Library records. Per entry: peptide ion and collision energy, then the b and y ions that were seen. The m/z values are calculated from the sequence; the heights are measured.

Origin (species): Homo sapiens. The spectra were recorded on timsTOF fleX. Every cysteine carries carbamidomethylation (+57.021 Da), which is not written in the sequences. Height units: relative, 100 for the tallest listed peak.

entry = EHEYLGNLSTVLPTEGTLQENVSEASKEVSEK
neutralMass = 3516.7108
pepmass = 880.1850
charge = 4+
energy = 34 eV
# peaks
- 267.109(24) <b2>
- 422.185(100) <b7^2>
- 478.727(74) <b8^2>
- 522.243(81) <b9^2>
- 678.843(80) <b12^2>
- 727.370(81) <b13^2>
- 782.378(88) <y14^2>
- 843.363(22) <b7>
- 917.955(71) <y17^2>
- 956.447(48) <b8>
- 1006.505(27) <y9>
- 1033.000(48) <y19^2>
- 1081.527(71) <y20^2>
- 1138.069(39) <y21^2>
- 1187.603(39) <y22^2>
- 1238.127(56) <y23^2>
- 1356.679(24) <b12>
//

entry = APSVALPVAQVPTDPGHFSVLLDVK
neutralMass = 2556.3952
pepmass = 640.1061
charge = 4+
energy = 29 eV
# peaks
- 361.208(45) <y3>
- 460.776(60) <y8^2>
- 539.319(43) <b6>
- 606.343(32) <y11^2>
- 663.856(7) <y12^2>
- 714.380(36) <y13^2>
- 735.440(60) <b8>
- 762.906(100) <y14^2>
- 773.477(15) <y7>
- 806.477(14) <b9>
- 812.441(41) <y15^2>
- 911.989(32) <y17^2>
- 934.536(26) <b10>
- 1033.604(46) <b11>
- 1211.678(27) <y11>
//

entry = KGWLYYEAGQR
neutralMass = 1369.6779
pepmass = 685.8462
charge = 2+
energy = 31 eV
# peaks
- 560.279(100) <y5>
- 723.342(59) <y6>
- 886.405(98) <y7>
- 1011.493(48) <b8>
- 1242.590(54) <y10>
//